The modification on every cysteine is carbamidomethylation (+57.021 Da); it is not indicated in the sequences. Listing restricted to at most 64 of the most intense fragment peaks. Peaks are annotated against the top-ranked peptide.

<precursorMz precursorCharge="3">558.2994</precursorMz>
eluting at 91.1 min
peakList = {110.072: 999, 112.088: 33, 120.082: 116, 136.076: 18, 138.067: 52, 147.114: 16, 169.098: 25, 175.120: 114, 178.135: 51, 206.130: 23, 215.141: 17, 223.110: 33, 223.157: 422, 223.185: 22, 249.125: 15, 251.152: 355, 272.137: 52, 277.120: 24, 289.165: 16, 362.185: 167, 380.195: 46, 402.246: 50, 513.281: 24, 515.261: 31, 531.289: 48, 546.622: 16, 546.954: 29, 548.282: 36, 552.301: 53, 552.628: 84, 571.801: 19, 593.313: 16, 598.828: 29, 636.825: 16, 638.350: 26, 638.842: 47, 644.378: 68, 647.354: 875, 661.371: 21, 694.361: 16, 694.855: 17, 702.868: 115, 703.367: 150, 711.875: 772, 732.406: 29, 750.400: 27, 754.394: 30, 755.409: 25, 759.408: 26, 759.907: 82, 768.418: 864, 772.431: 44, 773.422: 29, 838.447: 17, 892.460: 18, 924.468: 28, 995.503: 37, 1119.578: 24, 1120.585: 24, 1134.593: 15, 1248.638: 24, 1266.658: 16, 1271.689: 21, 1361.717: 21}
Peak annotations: -
Best candidate: unassigned
Measured neutral mass: 1671.876 Da

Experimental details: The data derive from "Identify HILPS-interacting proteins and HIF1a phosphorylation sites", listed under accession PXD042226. Organism of origin: Homo sapiens. Recorded for this sample: material: RNA pull-down eluate; treatment: bait: biotinylated antisense HILPS RNA (control). The peptides result from digestion with trypsin. The measurements used Q Exactive as the mass spectrometer and HCD for fragmentation.